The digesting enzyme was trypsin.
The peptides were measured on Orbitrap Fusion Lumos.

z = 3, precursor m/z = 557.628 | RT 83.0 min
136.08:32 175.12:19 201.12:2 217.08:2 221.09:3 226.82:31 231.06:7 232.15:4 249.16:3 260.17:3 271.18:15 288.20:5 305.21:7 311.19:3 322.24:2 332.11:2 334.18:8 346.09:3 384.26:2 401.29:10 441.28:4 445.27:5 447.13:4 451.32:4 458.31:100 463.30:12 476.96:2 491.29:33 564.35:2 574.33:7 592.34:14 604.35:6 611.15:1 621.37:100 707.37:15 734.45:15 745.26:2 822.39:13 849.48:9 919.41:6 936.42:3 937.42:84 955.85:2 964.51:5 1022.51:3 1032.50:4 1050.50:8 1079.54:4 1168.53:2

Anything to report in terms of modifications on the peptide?
Yes. Modification(s): a TMTpro tag on the N-terminus.

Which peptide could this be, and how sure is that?
[TMTpro]-WTDDDLYGIIR
Chance of being right: 99%

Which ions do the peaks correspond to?
621.37: y5 | 458.31: y4 | 937.42: b5 | 491.29: b1 | 136.08: imm(Y) | 175.12: y1 | 734.45: y6 | 271.18: y2-NH3 | 707.37: b3 | 592.34: b2 | 822.39: b4 | 463.30: a1 | 401.29: y3 | 849.48: y7 | 1050.50: b6 | 334.18: LYG internal | 231.06: DD internal | 574.33: b2-H2O | 305.21: whole tag | 604.35: y5-NH3 | 919.41: b5-H2O | 288.20: y2 | 964.51: y8 | 1079.54: y9 | 441.28: y4-NH3 | 1032.50: b6-H2O | 447.13: TDDD internal | 311.19: y5 2+ | 346.09: DDD internal | 221.09: YG internal | 1022.51: a6 | 217.08: TD internal | 384.26: y3-NH3 | 332.11: TDD internal | 564.35: a2